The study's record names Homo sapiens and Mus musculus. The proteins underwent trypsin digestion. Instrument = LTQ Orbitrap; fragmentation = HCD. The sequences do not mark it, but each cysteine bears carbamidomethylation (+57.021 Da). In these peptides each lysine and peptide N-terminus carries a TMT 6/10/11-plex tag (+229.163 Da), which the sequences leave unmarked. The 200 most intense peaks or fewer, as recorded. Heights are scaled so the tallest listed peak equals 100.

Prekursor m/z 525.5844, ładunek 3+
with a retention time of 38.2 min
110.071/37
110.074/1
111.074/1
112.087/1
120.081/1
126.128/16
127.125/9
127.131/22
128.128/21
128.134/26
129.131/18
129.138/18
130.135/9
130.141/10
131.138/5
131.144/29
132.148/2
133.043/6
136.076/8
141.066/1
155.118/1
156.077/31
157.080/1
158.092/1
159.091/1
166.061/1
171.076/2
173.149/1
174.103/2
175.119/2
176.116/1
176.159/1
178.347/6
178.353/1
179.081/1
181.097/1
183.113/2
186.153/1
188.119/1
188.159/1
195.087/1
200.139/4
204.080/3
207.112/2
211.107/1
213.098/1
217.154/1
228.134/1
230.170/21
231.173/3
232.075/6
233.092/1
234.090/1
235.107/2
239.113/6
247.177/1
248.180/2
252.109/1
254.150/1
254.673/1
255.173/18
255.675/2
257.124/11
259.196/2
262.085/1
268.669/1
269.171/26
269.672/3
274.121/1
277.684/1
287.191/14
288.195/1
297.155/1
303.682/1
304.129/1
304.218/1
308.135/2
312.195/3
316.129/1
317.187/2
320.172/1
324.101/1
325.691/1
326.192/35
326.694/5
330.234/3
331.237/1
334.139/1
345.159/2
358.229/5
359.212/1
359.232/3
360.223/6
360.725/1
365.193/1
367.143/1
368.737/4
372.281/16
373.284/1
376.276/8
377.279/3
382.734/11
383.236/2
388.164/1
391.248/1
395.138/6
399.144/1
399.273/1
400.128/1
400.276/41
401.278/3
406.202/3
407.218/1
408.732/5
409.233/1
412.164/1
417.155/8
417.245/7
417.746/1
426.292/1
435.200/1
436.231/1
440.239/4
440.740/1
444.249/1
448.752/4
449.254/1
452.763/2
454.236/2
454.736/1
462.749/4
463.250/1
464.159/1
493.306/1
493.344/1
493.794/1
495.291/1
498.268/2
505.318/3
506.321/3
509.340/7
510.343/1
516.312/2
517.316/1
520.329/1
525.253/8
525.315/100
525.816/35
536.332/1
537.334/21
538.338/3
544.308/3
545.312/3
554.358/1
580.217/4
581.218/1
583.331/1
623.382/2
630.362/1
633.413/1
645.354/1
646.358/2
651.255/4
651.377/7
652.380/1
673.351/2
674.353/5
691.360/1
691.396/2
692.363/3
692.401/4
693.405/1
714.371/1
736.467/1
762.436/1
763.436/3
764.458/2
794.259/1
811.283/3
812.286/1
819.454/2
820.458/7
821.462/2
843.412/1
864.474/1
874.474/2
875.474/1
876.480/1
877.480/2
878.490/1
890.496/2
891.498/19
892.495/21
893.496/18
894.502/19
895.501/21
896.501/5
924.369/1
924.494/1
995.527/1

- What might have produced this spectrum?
  #1 GLHNLCAYCTH, 99%

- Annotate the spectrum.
  110.071 → imm(H)
111.074 → imm(H) M+1
126.128 → tag reporter
127.125 → tag reporter
127.131 → tag reporter
128.128 → tag reporter
128.134 → tag reporter
129.131 → tag reporter
129.138 → tag reporter
130.135 → tag reporter
130.141 → tag reporter
131.138 → tag reporter
131.144 → tag reporter
132.148 → tag reporter M+1
133.043 → imm(C(cam))
136.076 → imm(Y)
156.077 → y1+
157.080 → y1+ M+1
200.139 → NL-CO internal
204.080 → CA-CO internal
207.112 → AY-CO internal
228.134 → NL internal
230.170 → whole tag
231.173 → whole tag M+1
232.075 → CA internal
234.090 → CT-CO internal
235.107 → AY internal
239.113 → y2-H2O+
252.109 → HN internal
257.124 → y2+
259.196 → a1+
262.085 → CT internal
269.171 → b3++
269.672 → b3++ M+1
274.121 → LC internal
287.191 → b1+
288.195 → b1+ M+1
317.187 → b4-H2O++
324.101 → YC internal
326.192 → b4++
326.694 → b4++ M+1
345.159 → LCA internal
365.193 → LHN internal
372.281 → a2+
373.284 → a2+ M+1
382.734 → b5++
383.236 → b5++ M+1
388.164 → NLC internal
395.138 → CAY internal
399.144 → y3-H2O+
400.276 → b2+
401.278 → b2+ M+1
417.155 → y3+
454.236 → b6-NH3++
454.736 → b6-NH3++ M+1
462.749 → b6++
463.250 → b6++ M+1
498.268 → b7++
509.340 → a3+
510.343 → a3+ M+1
537.334 → b3+
538.338 → b3+ M+1
580.217 → y4+
581.218 → y4+ M+1
623.382 → a4+
651.255 → y5+
651.377 → b4+
652.380 → b4+ M+1
736.467 → a5+
764.458 → b5+
811.283 → y6+
812.286 → y6+ M+1
896.501 → a6+
924.369 → y7+
924.494 → b6+
995.527 → b7+

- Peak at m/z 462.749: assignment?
  m/z 462.749 is identified as b6++, representing the first 6 residues (GLHNLC), charge 2+.

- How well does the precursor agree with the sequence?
  theoretical_mz=525.5850; error=-1.2 ppm.